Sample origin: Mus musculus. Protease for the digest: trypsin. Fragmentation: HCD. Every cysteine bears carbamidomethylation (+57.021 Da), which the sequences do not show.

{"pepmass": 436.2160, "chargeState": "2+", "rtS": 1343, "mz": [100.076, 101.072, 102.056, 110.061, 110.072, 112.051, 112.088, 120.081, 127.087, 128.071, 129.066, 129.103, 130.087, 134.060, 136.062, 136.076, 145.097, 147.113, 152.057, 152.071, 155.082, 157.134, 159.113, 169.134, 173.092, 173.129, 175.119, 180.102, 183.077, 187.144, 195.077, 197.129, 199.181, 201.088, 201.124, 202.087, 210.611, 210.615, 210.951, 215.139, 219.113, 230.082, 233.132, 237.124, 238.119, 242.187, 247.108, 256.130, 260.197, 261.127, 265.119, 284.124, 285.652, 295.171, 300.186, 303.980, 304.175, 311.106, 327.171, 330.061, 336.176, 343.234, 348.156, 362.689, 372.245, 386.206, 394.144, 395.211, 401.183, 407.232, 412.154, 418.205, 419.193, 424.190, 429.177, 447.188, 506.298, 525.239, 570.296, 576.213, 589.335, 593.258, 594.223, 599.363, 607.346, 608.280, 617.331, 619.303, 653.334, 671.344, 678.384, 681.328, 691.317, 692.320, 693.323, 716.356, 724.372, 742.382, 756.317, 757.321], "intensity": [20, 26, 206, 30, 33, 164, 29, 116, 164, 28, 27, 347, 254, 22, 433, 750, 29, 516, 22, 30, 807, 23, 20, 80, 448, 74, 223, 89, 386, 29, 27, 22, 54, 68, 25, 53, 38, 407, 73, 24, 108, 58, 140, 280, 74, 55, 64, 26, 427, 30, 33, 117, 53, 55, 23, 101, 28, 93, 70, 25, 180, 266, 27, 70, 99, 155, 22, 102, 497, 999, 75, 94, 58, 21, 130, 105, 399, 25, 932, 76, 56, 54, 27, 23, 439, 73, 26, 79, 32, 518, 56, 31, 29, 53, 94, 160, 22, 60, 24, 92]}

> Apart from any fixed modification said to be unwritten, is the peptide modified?
Yes. Mods: oxidation on M5.

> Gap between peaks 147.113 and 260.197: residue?
For a gap of 113.084, the match is leucine or isoleucine (L/I), with residue mass 113.084.

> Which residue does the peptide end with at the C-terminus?
K, lysine.

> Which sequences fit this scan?
1) EATYM[Oxidation]LK - 0.99

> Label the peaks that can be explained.
147.11 -> y1 | 260.20 -> y2 | 407.23 -> y3 | 570.30 -> y4 | 285.65 -> y4++ | 671.34 -> y5 | 336.18 -> y5++ | 742.38 -> y6 | 201.09 -> b2 | 129.10 -> y1-H2O | 130.09 -> y1-NH3 | 242.19 -> y2-H2O | 343.23 -> y3-CH4SO | 506.30 -> y4-CH4SO | 607.35 -> y5-CH4SO | 653.33 -> y5-H2O | 304.18 -> y5-CH4SO++ | 327.17 -> y5-H2O++ | 678.38 -> y6-CH4SO | 724.37 -> y6-H2O | 362.69 -> y6-H2O++ | 183.08 -> b2-H2O | 284.12 -> b3-H2O | 447.19 -> b4-H2O | 594.22 -> b5-H2O | 102.06 -> a1 | 173.09 -> a2 | 233.13 -> internal M[Oxidation]L-CO | 237.12 -> internal TY-CO | 247.11 -> internal TY-H2O | 261.13 -> internal M[Oxidation]L | 265.12 -> internal TY | 311.11 -> internal YM[Oxidation] | 394.14 -> internal TYM[Oxidation]-H2O | 412.15 -> internal TYM[Oxidation] | 424.19 -> internal YM[Oxidation]L | 525.24 -> internal TYM[Oxidation]L | 136.08 -> imm(Y)

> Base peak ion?
m/z 407.232 is labelled y3, which refers to the last 3 residues (MLK), charge 1+.

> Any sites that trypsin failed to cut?
No missed cleavages.

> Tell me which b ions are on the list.
b2.

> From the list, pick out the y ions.
y1, y2, y3, y4, y5 and y6.